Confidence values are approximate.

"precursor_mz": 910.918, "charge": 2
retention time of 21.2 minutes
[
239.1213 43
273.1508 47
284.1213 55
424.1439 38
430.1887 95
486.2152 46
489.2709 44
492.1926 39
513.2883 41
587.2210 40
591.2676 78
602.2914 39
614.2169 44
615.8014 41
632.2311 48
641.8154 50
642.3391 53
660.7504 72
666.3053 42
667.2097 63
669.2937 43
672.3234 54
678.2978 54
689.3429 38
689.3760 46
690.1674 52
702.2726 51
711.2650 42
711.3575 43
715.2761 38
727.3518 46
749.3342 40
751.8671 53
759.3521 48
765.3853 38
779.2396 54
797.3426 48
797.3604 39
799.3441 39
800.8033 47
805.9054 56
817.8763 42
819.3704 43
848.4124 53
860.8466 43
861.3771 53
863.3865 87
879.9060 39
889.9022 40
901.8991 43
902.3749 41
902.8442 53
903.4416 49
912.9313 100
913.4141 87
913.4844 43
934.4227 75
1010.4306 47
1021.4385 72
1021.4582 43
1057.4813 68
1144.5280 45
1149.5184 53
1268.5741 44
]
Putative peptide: VSDQELQSANASVDDSR, probability 0.99
Matched intensity: 24%; From protein: Ubiquitin-like modifier-activating enzyme 1 (UBA1, P22314); Protein positions: 809-825; Taxon: Homo sapiens; Precursor neutral mass: 1819.821 Da; Cleavage: one end was not made by the enzyme; Order not shown by the fragments: D3-Q4, E5-L6, V13-R17
Peak assignments:
- y5, 591.2676
- y6, 678.2978
- y7, 749.3342
- y8, 863.3865
- y9, 934.4227
- y10, 1021.4582
- y11, 1149.5184
- y15²⁺, 817.8763
- y16²⁺, 861.3771
- b4, 430.1887
- b6, 672.3234
- b3-H2O, 284.1213
- precursor-H2O²⁺, 901.8991

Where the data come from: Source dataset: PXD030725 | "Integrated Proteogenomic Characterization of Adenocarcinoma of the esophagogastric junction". Species of origin: Homo sapiens. Digestion of the proteins employed trypsin. The mass spectrometer used for acquisition was autoflex.